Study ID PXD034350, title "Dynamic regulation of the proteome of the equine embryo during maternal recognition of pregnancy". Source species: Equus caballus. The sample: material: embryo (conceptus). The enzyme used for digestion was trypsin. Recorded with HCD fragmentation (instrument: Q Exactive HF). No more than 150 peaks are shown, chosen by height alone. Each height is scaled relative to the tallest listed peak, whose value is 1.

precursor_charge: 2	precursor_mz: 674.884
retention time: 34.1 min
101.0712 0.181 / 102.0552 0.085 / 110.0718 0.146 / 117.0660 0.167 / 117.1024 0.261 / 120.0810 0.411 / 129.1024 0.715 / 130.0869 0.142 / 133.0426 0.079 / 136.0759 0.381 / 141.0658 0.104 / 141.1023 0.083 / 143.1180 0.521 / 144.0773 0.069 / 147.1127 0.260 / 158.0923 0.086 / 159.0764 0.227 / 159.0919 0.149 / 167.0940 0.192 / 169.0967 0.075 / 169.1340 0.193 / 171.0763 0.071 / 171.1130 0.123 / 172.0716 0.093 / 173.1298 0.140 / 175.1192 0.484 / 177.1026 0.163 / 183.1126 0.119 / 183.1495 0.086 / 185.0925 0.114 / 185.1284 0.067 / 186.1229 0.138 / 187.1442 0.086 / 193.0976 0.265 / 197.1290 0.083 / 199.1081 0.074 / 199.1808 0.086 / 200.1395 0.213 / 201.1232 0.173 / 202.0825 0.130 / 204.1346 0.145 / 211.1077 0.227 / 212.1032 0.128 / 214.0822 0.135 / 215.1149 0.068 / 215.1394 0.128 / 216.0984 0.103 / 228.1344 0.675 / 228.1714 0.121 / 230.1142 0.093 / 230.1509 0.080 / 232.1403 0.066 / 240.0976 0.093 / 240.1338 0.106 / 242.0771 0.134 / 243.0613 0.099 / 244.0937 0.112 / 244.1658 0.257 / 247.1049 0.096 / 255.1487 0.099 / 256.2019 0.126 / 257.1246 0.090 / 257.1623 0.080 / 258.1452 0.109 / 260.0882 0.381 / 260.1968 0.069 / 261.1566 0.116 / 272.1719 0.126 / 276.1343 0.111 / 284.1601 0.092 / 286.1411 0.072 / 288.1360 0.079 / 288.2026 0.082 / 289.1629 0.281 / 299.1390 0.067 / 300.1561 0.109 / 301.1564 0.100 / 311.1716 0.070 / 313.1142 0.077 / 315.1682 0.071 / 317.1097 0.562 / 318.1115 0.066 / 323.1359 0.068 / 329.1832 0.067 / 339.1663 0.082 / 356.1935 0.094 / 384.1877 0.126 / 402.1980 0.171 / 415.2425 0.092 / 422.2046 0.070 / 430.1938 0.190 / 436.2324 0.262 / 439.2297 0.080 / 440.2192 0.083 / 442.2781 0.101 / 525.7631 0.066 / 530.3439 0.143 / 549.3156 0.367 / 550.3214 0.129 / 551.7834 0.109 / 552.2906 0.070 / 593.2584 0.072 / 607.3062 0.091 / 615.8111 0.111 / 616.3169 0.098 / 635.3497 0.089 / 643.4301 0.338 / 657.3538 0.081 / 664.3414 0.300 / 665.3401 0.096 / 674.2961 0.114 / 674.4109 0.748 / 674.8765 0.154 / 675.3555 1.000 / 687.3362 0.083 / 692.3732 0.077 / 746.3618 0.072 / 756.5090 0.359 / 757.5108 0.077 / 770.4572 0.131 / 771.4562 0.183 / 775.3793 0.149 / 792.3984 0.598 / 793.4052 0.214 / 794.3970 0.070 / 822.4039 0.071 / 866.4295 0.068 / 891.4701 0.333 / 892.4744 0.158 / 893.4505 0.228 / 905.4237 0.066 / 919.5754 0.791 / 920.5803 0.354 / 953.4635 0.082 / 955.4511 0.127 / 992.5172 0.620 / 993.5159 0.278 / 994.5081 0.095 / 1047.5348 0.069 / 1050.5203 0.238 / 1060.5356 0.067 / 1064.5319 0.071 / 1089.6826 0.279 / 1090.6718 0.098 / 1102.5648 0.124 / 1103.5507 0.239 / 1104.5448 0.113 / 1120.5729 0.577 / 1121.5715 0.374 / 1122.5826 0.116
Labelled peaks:
175.12,y1 +R
530.34,y4 +NLK
643.43,y5 +I
756.51,y6 +I
919.58,y7 +Y
1089.68,y9 +GI
260.09,b2 +(+57.02)-SD
317.11,b3 +G
430.19,b4 +I
593.26,b5 +Y
158.09,y1-NH3
242.08,b2-H2O
117.07,a1
402.20,a4
286.14,int. DGI
136.08,imm. Y
318.11,b3 M+1
757.51,y6 M+1
920.58,y7 M+1
Best candidate: (+57.02)-SDGIYIINLKR, weak, 45%; or SD(+57.02)GIYIINLKR, very weak, 30%
Localization is not certain.
Neutral mass: 1347.753 Da